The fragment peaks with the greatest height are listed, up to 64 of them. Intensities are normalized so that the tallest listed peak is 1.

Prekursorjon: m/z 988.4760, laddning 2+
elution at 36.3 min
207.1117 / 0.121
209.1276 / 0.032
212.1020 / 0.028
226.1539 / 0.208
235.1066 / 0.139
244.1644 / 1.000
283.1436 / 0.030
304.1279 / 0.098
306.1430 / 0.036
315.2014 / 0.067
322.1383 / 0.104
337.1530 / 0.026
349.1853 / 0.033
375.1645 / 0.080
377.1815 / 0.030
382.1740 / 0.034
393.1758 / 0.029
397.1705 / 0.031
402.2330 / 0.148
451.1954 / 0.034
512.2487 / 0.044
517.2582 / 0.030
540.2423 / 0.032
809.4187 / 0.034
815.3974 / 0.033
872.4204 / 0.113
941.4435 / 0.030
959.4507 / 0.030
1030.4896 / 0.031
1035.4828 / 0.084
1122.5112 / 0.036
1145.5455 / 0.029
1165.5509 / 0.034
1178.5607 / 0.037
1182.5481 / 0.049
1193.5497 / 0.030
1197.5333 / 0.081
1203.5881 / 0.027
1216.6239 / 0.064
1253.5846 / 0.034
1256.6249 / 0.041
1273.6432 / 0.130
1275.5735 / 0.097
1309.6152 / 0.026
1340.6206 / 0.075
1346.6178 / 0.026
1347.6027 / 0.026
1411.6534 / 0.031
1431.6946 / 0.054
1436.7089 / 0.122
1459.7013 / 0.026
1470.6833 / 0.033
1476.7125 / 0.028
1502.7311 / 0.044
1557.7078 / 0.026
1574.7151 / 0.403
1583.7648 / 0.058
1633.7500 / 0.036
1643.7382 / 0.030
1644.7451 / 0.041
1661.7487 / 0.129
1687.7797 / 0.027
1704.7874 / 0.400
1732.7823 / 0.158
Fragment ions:
244.1644,y2
315.2014,y3
402.2330,y4
517.2582,y5
1216.6239,y11
1273.6432,y12
1436.7089,y13
1583.7648,y14
235.1066,b2
322.1383,b3
393.1758,b4
540.2423,b5
1275.5735,b11
1346.6178,b12
1459.7013,b13
1574.7151,b14
1661.7487,b15
1732.7823,b16
226.1539,y2-H2O
1256.6249,y12-NH3
304.1279,b3-H2O
375.1645,b4-H2O
1557.7078,b14-NH3
1643.7382,b15-H2O
207.1117,a2
512.2487,a5
1431.6946,a13
1633.7500,a15
1704.7874,a16
306.1430,SAF internal
377.1815,ASAF internal
382.1740,AFY internal
1644.7451,b15-H2O+i
Peptide: YASAFYGPFRDALDSAPK
Reliability: high, 99%
Error: -5.1 ppm; Share of listed intensity explained: 77%; Bonds covered: 12 of 17; Order taken from the database: Y1-A2, P8-D11, P17-K18

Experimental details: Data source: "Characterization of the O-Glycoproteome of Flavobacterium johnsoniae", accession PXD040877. The material is from Flavobacterium johnsoniae UW101. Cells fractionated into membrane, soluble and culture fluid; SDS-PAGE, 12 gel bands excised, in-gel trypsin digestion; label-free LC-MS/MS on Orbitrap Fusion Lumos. Digestion of the proteins employed trypsin. Instrument | Orbitrap Fusion Lumos.